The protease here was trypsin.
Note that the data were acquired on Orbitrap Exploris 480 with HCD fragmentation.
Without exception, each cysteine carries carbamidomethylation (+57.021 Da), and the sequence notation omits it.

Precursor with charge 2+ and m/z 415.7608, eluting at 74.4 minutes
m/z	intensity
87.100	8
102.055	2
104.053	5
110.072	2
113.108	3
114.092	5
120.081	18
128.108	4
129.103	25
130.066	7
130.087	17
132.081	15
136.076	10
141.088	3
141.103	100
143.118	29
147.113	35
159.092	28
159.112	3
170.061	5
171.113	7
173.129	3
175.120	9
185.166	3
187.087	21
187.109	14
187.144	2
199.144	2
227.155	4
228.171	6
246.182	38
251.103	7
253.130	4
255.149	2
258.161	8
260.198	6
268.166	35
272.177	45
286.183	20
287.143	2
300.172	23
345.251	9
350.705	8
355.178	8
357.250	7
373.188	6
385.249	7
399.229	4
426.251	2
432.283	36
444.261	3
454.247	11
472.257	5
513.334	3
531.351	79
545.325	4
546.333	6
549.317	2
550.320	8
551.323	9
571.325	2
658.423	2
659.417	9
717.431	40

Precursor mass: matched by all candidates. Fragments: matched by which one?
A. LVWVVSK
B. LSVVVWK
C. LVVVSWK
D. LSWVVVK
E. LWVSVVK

E.

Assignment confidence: 99%
Marked peaks: 129.103 = y1-H2O, 130.087 = y1-NH3, 147.113 = y1, 159.092 = immonium W, 159.112 = VS-CO internal, 187.109 = VS internal, 199.144 = VV internal, 228.171 = y2-H2O, 246.182 = y2, 272.177 = a2, 300.172 = b2, 345.251 = y3, 350.705 = y6-NH3++, 355.178 = WVS-H2O internal, 373.188 = WVS internal, 385.249 = VSVV internal, 432.283 = y4, 472.257 = WVSV internal, 531.351 = y5, 717.431 = y6